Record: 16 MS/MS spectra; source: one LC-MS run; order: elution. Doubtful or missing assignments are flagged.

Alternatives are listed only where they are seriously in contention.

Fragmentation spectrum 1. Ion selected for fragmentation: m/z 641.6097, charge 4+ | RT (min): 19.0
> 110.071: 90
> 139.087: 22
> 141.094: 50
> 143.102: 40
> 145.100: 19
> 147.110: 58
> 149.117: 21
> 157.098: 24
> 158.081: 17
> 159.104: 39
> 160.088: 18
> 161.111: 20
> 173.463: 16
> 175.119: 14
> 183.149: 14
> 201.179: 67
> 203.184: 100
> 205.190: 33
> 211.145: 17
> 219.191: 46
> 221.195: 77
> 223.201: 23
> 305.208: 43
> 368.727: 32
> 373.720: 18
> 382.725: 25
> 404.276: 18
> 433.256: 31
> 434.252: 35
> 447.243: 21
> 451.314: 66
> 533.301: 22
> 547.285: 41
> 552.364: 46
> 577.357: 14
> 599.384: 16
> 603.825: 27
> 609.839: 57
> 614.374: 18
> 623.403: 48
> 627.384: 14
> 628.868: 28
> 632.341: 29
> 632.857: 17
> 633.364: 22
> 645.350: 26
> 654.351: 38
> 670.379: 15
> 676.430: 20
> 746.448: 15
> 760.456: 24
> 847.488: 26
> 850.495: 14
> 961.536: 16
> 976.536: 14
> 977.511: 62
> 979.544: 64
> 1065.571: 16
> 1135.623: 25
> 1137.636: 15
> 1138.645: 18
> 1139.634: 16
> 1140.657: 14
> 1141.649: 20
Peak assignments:
110.071 H immonium
305.208 whole tag
373.720 b4-H2O^2
382.725 b4^2
447.243 b5^2
451.314 y1
547.285 b7^2
552.364 y2
599.384 a3
603.825 b8^2
623.403 y3
627.384 b3
628.868 y9^2
645.350 b9-H2O^2
654.351 b9^2
670.379 y10-H2O^2
760.456 y4
847.488 y5
1141.649 y8-H2O
What it could be:
#1 [iTRAQ8plex]-KGHHEAELTPLAQSHATK[iTRAQ8plex] [very likely, 85%]
#2 K[iTRAQ8plex]GHHEAELTPLAQSHATK[iTRAQ8plex] [long shot, 15%]
The peaks do not settle the modification site.

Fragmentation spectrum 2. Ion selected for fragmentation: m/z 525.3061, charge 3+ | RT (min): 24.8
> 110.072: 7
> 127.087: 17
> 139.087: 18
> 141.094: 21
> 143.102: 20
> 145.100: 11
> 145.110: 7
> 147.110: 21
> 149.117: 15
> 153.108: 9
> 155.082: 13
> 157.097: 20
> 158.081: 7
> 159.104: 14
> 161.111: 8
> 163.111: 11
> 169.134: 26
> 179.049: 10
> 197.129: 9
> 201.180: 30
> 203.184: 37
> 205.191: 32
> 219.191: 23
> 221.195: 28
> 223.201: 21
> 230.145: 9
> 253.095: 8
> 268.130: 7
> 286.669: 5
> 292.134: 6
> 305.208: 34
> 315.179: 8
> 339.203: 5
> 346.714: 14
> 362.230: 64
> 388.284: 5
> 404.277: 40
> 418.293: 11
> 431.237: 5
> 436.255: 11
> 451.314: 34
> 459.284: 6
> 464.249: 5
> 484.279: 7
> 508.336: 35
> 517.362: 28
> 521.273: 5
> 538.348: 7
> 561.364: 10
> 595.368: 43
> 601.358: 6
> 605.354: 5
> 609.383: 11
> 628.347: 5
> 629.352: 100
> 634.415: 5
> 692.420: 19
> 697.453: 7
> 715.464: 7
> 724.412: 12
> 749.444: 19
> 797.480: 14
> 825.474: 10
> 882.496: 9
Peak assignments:
346.714 y4^2
362.230 b1
451.314 y1
459.284 b2
464.249 int. PP[Oxidation]GPV
508.336 y2
595.368 y3
601.358 a4
629.352 b4
692.420 y4
749.444 y5
797.480 a6
825.474 b6
882.496 b7
What it could be:
#1 [iTRAQ8plex]-GPP[Oxidation]GPVGPSGK[iTRAQ8plex] [likely, 75%]

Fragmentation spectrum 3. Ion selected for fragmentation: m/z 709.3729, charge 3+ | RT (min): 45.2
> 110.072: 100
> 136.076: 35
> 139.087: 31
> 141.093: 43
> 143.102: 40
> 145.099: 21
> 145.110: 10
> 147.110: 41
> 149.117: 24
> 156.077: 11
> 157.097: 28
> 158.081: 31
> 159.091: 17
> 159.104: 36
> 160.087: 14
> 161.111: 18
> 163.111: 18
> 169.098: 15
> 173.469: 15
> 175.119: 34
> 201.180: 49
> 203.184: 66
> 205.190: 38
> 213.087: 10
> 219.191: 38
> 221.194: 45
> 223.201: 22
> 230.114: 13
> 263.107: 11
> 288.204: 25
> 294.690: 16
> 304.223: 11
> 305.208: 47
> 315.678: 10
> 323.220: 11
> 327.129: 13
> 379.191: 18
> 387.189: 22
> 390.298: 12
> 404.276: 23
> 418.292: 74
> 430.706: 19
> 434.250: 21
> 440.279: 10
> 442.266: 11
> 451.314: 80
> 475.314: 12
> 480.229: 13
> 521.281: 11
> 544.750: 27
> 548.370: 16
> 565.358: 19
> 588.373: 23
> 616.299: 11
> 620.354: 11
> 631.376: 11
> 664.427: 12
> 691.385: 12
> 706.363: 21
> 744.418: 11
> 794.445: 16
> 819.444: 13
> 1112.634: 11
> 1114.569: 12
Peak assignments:
110.072 H immonium
379.191 b4^2
442.266 b1
451.314 y1
480.229 b6^2
544.750 b7^2
565.358 y3
664.427 y4
What it could be:
#1 [iTRAQ8plex]-HAEDMAELM[Oxidation]IVGGK[iTRAQ8plex] with an M+1 precursor [toss-up, 55%]

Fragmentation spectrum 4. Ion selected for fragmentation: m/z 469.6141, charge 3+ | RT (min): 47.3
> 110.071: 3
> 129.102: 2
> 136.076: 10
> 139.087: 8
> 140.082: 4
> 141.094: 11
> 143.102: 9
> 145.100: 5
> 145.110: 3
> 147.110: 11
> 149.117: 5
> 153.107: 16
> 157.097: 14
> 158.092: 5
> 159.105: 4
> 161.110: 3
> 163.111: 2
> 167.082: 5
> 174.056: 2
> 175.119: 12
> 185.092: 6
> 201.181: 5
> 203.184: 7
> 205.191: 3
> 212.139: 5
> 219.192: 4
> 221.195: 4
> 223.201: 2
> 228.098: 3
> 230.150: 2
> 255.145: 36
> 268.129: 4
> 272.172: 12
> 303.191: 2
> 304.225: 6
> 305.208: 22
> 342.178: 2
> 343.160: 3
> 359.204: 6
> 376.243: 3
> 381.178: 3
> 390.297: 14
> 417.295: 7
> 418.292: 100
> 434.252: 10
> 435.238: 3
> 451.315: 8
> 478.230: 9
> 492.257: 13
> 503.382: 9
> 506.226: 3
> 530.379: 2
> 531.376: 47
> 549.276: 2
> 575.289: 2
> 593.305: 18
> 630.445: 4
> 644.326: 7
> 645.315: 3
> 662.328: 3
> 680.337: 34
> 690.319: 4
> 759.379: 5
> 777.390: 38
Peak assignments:
136.076 Y immonium
157.097 int. PS-CO
158.092 y1-NH3
167.082 int. PS-H2O
175.119 y1
185.092 int. PS
255.145 y2-NH3
272.172 y2
343.160 int. PSTG
435.238 y3
492.257 y4
503.382 a2
506.226 int. PSTGY
531.376 b2
575.289 y5-H2O
593.305 y5
630.445 b3
662.328 y6-H2O
680.337 y6
759.379 y7-H2O
777.390 y7
What it could be:
#1 [iTRAQ8plex]-ILVPSTGYPR [near certain, 99%]

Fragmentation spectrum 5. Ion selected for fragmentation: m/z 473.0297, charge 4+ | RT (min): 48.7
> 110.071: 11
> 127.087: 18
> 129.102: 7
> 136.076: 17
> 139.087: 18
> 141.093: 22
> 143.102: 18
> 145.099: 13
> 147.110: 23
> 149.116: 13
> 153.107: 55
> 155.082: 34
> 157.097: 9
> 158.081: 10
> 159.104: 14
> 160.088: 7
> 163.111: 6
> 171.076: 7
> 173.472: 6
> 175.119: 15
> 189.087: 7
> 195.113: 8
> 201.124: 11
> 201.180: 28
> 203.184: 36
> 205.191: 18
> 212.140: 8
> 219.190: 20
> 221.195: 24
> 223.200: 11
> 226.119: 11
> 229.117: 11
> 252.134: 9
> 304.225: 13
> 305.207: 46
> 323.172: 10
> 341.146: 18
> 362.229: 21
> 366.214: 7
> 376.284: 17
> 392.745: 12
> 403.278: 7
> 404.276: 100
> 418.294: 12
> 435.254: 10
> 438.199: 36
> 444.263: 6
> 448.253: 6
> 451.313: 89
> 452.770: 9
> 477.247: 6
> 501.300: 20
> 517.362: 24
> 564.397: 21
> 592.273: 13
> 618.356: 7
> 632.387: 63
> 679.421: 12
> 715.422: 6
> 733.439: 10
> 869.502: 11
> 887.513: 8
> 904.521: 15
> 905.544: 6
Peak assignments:
252.134 int. PGP
341.146 int. PQD
376.284 a1
404.276 b1
444.263 y5-NH3^2
451.313 y1
452.770 y5^2
501.300 y6^2
517.362 b2
564.397 y2
632.387 b3
679.421 y3
715.422 b4-H2O
733.439 b4
869.502 b6-H2O
887.513 b6
904.521 y5
What it could be:
#1 [iTRAQ8plex]-VLDTPGPPQDLK[iTRAQ8plex] with an M+1 precursor [near certain, 99%]

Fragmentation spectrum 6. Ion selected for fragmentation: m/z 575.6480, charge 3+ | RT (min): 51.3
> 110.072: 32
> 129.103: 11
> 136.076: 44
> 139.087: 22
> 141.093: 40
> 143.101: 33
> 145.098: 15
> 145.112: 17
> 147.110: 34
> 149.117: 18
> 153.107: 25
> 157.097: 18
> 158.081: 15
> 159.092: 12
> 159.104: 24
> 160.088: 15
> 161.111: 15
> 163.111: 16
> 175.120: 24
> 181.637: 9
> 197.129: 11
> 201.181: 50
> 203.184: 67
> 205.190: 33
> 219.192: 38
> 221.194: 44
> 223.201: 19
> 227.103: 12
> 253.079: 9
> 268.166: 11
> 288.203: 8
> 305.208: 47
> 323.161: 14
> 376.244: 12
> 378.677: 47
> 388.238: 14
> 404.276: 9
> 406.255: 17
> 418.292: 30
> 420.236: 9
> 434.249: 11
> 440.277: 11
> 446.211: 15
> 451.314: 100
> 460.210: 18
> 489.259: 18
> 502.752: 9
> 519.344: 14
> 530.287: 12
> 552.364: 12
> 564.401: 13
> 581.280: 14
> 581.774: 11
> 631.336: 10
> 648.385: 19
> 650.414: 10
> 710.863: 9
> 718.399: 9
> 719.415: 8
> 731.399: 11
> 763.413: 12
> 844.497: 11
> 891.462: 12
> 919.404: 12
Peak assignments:
136.076 Y immonium
418.292 b1
451.314 y1
564.401 y2
718.399 b5
731.399 y3
844.497 y4
What it could be:
#1 [iTRAQ8plex]-IGGGEYIELK[iTRAQ8plex], carrying a potassium ion in place of a proton (+37.956 Da) at an undetermined site [very likely, 90%]

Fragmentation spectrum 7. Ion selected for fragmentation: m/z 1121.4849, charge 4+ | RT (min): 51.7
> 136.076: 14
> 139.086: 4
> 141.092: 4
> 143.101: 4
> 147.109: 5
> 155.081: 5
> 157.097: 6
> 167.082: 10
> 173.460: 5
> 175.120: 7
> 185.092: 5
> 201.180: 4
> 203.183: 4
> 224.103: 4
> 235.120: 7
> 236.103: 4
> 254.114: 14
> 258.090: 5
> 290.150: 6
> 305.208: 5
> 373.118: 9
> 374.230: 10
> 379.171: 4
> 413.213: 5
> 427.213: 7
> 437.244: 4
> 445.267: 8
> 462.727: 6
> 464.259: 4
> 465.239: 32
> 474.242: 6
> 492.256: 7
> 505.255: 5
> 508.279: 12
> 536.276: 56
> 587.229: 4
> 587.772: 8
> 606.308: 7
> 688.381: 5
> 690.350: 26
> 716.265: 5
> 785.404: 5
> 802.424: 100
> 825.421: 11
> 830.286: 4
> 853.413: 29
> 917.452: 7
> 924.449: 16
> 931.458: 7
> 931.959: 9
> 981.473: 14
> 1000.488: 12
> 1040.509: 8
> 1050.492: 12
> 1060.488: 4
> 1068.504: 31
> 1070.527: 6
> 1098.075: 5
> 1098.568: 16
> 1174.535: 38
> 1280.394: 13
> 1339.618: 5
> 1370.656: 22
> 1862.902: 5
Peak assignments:
136.076 Y immonium
155.081 int. PG
157.097 int. SP-CO
167.082 int. SP-H2O
175.120 y1
185.092 int. SP
235.120 int. PH
258.090 int. PC[Carbamidomethyl]
373.118 int. C[Carbamidomethyl]DP
379.171 int. PHGS
437.244 a1
465.239 b1
492.256 int. PHGSL
505.255 y4
508.279 a2
536.276 b2
587.772 y10^2
606.308 y5
690.350 b4
785.404 y7-NH3
802.424 y7
825.421 a5
853.413 b5
917.452 y8
924.449 b6
931.458 y17^2
931.959 y17^2 M+1
981.473 b7
1040.509 a8
1050.492 b8-H2O
1060.488 y19-NH3^2
1068.504 b8
1174.535 y10
1339.618 b11
1370.656 y12
What it could be:
#1 [iTRAQ8plex]-C[Carbamidomethyl]APGYAGSPSSPGGSC[Carbamidomethyl]QEC[Carbamidomethyl]EC[Carbamidomethyl]DPHGSLPVPC[Carbamidomethyl]DPVTGIC[Carbamidomethyl]R with an M+3 precursor [very likely, 90%]

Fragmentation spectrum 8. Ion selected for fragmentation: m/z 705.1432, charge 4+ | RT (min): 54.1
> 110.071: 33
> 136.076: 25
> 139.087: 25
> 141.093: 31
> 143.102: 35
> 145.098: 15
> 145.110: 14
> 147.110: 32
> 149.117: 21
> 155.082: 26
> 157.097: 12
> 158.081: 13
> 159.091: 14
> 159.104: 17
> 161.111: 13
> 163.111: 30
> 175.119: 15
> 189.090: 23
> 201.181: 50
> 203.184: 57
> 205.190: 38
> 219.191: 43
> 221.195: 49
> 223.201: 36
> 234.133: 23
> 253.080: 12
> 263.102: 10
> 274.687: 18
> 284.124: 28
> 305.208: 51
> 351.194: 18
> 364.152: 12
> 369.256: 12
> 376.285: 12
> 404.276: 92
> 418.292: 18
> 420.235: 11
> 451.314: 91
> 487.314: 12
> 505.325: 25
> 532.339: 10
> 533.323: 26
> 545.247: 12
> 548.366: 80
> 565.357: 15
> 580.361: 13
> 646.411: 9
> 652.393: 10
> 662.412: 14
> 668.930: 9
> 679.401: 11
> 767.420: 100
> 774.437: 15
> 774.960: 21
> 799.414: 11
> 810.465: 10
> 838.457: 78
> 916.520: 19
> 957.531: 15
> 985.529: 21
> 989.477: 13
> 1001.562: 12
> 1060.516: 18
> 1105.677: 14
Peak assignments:
274.687 y2^2
284.124 int. PGE
376.285 a1
404.276 b1
451.314 y1
487.314 b2-H2O
505.325 b2
548.366 y2
652.393 b3
662.412 y3
668.930 y6^2
767.420 b4
774.960 y8^2
810.465 a5
838.457 b5
916.520 y11^2
957.531 a6
985.529 b6
What it could be:
#1 [iTRAQ8plex]-VTFDAFPGEPDK[iTRAQ8plex]ELNPK[iTRAQ8plex] with an M+1 precursor [near certain, 99%]

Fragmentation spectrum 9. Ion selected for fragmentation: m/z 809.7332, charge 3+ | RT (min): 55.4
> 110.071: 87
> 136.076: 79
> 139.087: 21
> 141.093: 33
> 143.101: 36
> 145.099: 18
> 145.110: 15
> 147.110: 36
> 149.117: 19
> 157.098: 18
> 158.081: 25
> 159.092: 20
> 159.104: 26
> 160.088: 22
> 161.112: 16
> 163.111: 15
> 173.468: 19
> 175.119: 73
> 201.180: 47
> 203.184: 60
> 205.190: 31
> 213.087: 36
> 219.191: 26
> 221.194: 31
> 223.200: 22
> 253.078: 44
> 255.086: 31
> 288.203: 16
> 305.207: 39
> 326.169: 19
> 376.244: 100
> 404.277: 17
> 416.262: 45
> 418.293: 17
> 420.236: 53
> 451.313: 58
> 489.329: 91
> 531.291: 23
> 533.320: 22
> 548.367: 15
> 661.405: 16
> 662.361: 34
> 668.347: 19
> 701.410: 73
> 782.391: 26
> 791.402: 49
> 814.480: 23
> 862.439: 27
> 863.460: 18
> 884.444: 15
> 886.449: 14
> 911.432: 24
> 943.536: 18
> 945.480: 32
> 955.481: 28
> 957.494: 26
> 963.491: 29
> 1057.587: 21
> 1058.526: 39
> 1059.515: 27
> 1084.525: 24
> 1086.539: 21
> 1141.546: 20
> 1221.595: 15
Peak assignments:
110.071 H immonium
136.076 Y immonium
175.119 y1
288.203 y2
326.169 y5-NH3^2
376.244 b1
416.262 y3
489.329 b2
531.291 y4
668.347 y5
701.410 b4
782.391 y6
911.432 y7
943.536 b6
1057.587 b7
What it could be:
#1 [iTRAQ8plex]-ALPDIENYM[Oxidation]FENHDQLR with an M+2 precursor [near certain, 99%]

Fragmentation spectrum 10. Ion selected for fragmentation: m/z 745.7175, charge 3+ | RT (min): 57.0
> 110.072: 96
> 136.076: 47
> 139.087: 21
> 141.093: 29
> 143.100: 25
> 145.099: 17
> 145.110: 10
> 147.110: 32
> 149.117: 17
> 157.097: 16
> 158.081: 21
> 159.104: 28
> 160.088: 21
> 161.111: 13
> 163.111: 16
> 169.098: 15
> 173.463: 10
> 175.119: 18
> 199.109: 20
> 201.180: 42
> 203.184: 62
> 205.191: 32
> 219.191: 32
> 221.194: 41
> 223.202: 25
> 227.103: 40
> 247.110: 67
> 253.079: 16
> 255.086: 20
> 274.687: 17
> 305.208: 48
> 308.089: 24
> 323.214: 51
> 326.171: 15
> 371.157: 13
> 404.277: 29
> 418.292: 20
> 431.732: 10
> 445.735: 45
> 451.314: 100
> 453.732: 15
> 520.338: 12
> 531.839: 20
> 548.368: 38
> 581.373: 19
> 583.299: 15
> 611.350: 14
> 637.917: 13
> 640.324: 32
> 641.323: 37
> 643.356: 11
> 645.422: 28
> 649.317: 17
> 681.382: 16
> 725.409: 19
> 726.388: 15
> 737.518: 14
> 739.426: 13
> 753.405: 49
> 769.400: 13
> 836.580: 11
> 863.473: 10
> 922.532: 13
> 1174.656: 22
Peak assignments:
110.072 H immonium
136.076 Y immonium
451.314 y1
453.732 b5^2
583.299 b2
611.350 y2
640.324 b3
649.317 b8^2
725.409 a4
753.405 b4
What it could be:
#1 [iTRAQ8plex]-YDGIH[Oxidation]YLDIVDC[Carbamidomethyl]K[iTRAQ8plex] [toss-up, 45%]

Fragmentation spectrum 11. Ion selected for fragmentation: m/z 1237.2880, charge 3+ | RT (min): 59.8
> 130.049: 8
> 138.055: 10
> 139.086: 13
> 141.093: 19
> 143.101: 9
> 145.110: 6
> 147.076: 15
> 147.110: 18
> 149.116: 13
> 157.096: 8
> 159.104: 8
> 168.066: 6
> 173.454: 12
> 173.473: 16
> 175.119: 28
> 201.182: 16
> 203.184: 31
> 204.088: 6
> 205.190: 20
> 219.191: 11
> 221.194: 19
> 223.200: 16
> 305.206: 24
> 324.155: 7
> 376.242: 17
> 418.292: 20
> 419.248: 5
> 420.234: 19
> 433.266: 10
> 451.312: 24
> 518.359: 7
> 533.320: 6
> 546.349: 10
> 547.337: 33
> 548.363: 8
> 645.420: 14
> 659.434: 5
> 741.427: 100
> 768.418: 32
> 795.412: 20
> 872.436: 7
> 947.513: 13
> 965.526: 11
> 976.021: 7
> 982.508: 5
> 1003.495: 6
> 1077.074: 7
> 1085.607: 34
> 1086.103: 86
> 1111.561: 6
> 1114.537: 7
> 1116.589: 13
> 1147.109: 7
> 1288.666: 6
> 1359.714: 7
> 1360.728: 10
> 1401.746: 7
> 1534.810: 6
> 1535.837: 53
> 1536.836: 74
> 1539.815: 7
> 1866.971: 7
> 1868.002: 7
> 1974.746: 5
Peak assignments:
130.049 y1-NH3
147.076 y1
418.292 b1
547.337 b2
947.513 b6-H2O
965.526 b6
1288.666 b9
1401.746 b10
What it could be:
#1 [iTRAQ8plex]-IEPFSSPPELPDVM[Oxidation]K[iTRAQ8plex]PQDSGSSANEQAVQ with an M+1 precursor [long shot, 35%]
#2 [iTRAQ8plex]-IEPFSSPPELP[Oxidation]DVMK[iTRAQ8plex]PQDSGSSANEQAVQ with an M+1 precursor [long shot, 10%]
#3 [iTRAQ8plex]-IEPFSSPPELPDVMK[iTRAQ8plex]P[Oxidation]QDSGSSANEQAVQ with an M+1 precursor [long shot, 10%]
The peaks do not settle the modification site.

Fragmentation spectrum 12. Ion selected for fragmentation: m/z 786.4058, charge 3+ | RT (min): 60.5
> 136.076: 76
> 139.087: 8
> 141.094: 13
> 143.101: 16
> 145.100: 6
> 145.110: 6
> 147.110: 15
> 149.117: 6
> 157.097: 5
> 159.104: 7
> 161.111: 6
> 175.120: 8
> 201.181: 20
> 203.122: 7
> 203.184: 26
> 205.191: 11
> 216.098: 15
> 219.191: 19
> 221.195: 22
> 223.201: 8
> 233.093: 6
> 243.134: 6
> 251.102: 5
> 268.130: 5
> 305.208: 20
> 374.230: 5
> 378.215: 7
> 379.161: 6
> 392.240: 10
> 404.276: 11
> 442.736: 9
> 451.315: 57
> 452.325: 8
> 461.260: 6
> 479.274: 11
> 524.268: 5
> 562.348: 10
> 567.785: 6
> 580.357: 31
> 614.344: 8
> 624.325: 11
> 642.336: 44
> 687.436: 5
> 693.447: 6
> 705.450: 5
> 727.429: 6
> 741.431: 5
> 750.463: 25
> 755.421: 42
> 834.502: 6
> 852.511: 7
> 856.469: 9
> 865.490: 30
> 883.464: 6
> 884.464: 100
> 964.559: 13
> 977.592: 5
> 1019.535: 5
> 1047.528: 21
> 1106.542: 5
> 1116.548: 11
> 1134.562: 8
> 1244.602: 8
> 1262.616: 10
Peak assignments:
136.076 Y immonium
216.098 int. SQ
233.093 int. SY-H2O
243.134 int. LE
251.102 int. SY
379.161 int. YSQ
392.240 b1
451.315 y1
461.260 b2-H2O
479.274 b2
562.348 y2-H2O
580.357 y2
614.344 a3
624.325 b3-H2O
642.336 b3
693.447 y3
727.429 a4
750.463 y4
755.421 b4
856.469 a5
865.490 y5
884.464 b5
964.559 y6
1019.535 a6
1047.528 b6
1116.548 b7-H2O
1134.562 b7
1244.602 b8-H2O
1262.616 b8
What it could be:
#1 [iTRAQ8plex]-SSYLEYSQMVDGLEK[iTRAQ8plex] [near certain, 99%]

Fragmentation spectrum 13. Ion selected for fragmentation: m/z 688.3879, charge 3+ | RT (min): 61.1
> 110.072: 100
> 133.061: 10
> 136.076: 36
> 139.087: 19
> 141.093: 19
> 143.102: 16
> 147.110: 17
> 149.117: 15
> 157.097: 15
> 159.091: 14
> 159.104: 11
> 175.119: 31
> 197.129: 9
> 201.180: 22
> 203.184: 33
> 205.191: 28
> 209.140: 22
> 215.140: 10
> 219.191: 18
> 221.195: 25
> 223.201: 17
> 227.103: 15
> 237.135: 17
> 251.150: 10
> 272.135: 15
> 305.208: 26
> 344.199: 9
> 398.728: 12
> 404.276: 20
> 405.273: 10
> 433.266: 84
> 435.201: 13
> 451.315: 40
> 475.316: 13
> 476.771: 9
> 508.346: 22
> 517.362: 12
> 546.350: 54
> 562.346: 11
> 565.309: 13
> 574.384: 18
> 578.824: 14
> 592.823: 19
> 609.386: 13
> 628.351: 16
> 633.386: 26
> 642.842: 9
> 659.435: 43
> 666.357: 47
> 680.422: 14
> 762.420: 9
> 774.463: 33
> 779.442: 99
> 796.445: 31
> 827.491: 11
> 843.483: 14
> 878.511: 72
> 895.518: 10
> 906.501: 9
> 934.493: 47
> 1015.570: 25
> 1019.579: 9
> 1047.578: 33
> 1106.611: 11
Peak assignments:
110.072 H immonium
136.076 Y immonium
175.119 y1
197.129 int. IT-H2O
209.140 int. HV-CO
215.140 int. IT
237.135 int. HV
251.150 int. LH
272.135 y2-NH3
405.273 a1
433.266 b1
435.201 y3-NH3
546.350 b2
565.309 y4
592.823 b7^2
659.435 b3
666.357 y5
762.420 y6-NH3
774.463 b4
779.442 y6
878.511 y7
906.501 a5
934.493 b5
1015.570 y8
1019.579 a6
1047.578 b6
What it could be:
#1 [iTRAQ8plex]-QLLN[Deamidated]C[Carbamidomethyl]LHVITLYNR with an M+1 precursor [very likely, 90%]

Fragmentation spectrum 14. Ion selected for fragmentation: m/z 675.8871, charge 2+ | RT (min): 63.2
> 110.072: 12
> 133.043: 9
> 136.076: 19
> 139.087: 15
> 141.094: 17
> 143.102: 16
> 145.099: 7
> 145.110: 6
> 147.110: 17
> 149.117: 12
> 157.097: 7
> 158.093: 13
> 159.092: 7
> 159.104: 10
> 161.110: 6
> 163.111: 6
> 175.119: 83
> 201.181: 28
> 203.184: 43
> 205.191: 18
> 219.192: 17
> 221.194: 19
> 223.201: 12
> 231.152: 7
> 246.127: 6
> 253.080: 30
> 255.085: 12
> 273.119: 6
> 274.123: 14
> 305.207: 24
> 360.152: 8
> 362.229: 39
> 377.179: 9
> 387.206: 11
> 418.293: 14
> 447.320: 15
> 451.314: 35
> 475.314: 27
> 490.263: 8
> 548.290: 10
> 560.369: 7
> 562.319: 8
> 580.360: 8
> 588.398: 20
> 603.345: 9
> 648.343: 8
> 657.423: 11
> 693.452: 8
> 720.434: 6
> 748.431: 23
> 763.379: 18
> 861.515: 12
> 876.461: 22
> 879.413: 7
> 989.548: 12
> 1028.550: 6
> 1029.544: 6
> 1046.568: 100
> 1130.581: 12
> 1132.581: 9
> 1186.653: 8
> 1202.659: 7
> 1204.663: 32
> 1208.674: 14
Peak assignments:
133.043 C(cam) immonium
158.093 y1-NH3
175.119 y1
273.119 y2-NH3
360.152 y3-NH3
362.229 b1
377.179 y3
387.206 int. LLC[Carbamidomethyl]
447.320 a2
475.314 b2
490.263 y4
588.398 b3
603.345 y5
720.434 a4
748.431 b4
763.379 y6
861.515 b5
876.461 y7
989.548 y8
What it could be:
#1 [iTRAQ8plex]-GLLC[Carbamidomethyl]LLSDR [near certain, 99%]

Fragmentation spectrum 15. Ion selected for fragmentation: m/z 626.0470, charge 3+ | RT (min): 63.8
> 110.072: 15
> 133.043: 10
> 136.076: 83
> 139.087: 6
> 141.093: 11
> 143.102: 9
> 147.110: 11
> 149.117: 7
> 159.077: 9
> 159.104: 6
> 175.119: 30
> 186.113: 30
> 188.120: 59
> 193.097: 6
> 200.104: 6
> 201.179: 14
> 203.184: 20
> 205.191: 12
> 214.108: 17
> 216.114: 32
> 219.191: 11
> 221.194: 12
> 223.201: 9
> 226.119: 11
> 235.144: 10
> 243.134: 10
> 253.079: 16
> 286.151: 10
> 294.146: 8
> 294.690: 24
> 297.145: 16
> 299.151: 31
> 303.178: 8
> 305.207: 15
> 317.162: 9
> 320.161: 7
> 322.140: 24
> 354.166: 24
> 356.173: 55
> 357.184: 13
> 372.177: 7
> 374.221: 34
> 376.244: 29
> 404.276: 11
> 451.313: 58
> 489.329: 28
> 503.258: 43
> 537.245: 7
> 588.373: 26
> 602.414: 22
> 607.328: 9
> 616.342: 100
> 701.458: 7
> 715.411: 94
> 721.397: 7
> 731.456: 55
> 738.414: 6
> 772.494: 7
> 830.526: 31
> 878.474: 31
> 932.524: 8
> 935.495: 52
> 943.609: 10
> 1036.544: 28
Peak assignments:
110.072 H immonium
133.043 C(cam) immonium
294.690 y2^2
376.244 b1
451.313 y1
489.329 b2
588.373 y2
602.414 b3
701.458 y3
731.456 b4
772.494 y4
830.526 b5
932.524 y5
943.609 b6
What it could be:
#1 [iTRAQ8plex]-ALLEVIC[Carbamidomethyl]ALHK[iTRAQ8plex] with an M+1 precursor [near certain, 99%]

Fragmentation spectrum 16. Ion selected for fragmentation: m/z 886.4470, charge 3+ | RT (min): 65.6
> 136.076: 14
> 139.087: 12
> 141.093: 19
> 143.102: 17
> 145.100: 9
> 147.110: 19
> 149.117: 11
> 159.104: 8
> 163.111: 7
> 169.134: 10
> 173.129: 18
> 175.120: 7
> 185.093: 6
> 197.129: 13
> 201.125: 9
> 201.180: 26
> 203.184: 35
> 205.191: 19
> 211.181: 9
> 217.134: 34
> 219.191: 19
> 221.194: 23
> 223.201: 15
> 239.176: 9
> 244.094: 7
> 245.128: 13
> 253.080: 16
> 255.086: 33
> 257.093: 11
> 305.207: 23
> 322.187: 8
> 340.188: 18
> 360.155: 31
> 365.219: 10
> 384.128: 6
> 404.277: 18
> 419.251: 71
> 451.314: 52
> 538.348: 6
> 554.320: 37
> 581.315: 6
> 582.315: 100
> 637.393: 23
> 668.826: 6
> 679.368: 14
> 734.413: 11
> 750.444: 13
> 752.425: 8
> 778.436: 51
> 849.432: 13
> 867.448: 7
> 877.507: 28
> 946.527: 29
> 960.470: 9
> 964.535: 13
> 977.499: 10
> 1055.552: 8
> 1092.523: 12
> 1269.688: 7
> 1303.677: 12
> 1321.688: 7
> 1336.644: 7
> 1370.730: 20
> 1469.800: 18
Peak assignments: none
What it could be: none found

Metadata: Organism of origin: Sus scrofa domesticus. Weaned piglets were fed a control diet (1.31% lysine), a lysine-deficient diet (0.83%), or a lysine-deficient diet followed by rescue with the control level, to test whether satellite cells and the mTORC1 pathway mediate lysine-driven muscle growth. Longissimus dorsi muscle from day 28 was analysed by 8-plex iTRAQ proteomics, with the three diet groups multiplexed in each run. Experimental condition: run type: fraction series; strain: Duroc x Landrace x Large White crossbred; material: longissimus dorsi skeletal muscle; multiplexed diets: control (1.31% lysine), lysine deficiency (0.83% lysine), lysine rescue, pooled reference; fraction: 12. Proteolytic enzyme: trypsin. Peptides were fragmented with HCD and the spectra were recorded on Orbitrap Fusion.